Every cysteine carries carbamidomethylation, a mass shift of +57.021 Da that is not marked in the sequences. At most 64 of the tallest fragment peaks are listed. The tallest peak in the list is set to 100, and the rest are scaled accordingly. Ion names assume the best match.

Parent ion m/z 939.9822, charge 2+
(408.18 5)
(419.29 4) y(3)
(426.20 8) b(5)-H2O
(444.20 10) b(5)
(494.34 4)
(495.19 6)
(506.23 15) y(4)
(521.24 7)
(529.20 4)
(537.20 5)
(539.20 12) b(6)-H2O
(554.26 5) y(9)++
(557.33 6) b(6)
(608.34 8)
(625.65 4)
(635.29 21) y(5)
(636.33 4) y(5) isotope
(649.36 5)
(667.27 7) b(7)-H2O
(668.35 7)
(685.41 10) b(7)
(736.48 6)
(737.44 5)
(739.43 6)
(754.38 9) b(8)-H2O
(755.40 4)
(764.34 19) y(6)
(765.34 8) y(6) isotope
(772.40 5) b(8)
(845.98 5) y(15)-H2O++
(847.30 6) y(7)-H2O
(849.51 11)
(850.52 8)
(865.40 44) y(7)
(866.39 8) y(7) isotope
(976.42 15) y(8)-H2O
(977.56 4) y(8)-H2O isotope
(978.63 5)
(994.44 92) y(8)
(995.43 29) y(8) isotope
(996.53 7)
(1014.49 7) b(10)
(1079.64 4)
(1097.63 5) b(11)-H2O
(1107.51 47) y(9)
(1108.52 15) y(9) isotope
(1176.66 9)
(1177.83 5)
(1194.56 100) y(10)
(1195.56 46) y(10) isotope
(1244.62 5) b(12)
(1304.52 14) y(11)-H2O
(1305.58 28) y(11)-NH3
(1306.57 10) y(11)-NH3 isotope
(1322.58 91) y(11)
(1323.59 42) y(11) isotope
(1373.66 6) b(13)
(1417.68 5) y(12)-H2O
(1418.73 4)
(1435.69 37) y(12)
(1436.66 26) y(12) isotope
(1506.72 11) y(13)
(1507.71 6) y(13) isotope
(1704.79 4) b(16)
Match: IGTTAIQSIETEESMIR (confidence 99%)
PTMs: none; Molecular formula: C78H135N21O30S; Monoisotopic mass: 1877.9404 Da; Precursor error: +5.0 ppm; Matched intensity: 87%; Backbone bonds with an ion: 12 of 16; Taxon: Bdellovibrio bacteriovorus

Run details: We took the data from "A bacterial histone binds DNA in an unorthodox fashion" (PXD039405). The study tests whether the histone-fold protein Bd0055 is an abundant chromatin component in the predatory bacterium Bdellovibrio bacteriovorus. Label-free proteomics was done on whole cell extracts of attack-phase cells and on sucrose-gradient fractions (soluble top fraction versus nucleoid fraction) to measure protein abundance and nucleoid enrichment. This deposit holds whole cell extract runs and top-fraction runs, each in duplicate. Sample details: organism: Bdellovibrio bacteriovorus; material: cells; extract: sucrose gradient top fraction (soluble cytosolic proteins); method: LTQ Orbitrap Velos, CID, 120 min stepped gradient. Digested with trypsin. Fragmentation method: CID. Expect fragment mass errors of up to 0.5 m/z.